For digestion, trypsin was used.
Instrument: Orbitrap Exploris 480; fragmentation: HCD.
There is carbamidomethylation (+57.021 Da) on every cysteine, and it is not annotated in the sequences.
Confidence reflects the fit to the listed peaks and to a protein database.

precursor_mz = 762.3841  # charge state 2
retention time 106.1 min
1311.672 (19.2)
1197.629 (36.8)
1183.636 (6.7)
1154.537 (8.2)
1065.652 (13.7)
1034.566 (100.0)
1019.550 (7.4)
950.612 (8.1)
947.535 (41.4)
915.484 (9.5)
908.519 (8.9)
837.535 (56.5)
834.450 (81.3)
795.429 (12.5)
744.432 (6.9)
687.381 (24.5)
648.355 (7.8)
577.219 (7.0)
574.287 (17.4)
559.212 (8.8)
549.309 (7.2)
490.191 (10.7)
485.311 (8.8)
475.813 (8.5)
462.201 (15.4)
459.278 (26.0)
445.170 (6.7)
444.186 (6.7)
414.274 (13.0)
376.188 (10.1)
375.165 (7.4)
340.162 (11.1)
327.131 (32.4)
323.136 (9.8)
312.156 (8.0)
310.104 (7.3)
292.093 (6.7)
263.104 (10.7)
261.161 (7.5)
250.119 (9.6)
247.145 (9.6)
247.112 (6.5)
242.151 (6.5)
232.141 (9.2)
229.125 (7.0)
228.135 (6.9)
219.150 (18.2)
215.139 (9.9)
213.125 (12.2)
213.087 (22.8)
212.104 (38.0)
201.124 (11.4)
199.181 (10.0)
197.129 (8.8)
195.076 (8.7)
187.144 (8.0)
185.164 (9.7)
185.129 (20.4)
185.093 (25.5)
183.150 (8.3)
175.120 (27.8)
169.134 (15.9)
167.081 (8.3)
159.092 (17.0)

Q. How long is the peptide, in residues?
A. Length: 13 residues.

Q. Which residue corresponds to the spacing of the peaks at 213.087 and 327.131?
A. The gap comes to 114.044. The residue that fits is asparagine (N), residue mass 114.043.

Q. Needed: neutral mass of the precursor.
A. Using (m/z − 1.00728) × 2, the mass is 1522.754 Da.

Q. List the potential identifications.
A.
- DPNYSIFLDNIGR (confidence 0.90)

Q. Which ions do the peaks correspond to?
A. 175.120 = y1; 185.093 = a2; 195.076 = b2-H2O; 201.124 = internal SI; 212.104 = internal PN; 213.087 = b2; 228.135 = internal NI; 232.141 = y2; 261.161 = internal IF; 310.104 = b3-NH3; 327.131 = b3; 375.165 = internal PNY; 376.188 = internal FLD; 462.201 = a4; 490.191 = b4; 559.212 = b5-H2O; 687.381 = y6; 834.450 = y7; 947.535 = y8; 1034.566 = y9; 1197.629 = y10; 1311.672 = y11

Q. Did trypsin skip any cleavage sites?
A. The peptide contains none.

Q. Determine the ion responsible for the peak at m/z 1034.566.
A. m/z 1034.566, ion y9, the last 9 residues (SIFLDNIGR), charge 1+.

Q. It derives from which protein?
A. Golgi to ER traffic protein 4-like protein (A0A8R2AMN2), residues 256 to 268.